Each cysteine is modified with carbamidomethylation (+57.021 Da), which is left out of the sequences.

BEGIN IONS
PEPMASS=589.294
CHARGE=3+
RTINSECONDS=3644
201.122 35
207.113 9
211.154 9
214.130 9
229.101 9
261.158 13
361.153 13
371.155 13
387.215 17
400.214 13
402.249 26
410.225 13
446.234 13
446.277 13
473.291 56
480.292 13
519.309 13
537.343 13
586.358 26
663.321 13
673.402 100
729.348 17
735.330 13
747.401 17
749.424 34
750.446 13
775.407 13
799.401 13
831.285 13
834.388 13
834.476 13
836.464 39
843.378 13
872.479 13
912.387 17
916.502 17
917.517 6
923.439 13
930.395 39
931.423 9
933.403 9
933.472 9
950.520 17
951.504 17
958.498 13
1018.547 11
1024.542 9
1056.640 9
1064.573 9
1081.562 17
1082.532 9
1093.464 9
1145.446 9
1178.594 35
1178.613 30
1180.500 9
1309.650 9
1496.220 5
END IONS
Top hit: ALFHMENSYSIANIR
Match probability: 0.99
Mods: none | Matched intensity: 33% | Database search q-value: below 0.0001 | Observed mass: 1764.860 Da | Order taken from the database: A1-E6, N13-R15
Annotation:
402.249  y3
473.291  y4
586.358  y5
673.402  y6
836.464  y7
729.348  b6
843.378  b7
1093.464  b9
1180.500  b10
410.225  y7-NH3++
912.387  b8-H2O

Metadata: Sample: Oncorhynchus mykiss. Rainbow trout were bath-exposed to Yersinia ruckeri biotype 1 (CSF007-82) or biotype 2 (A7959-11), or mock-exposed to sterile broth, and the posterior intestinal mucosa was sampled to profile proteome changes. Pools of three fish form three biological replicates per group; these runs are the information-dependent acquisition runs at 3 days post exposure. Conditions of this sample: material: posterior intestinal mucosa; treatment: Yersinia ruckeri biotype 2 (A7959-11) bath exposure; time: 3 days post exposure; extract: FASP tryptic digest. The protein sample was treated with trypsin for digestion. MS/MS acquired on TripleTOF 5600.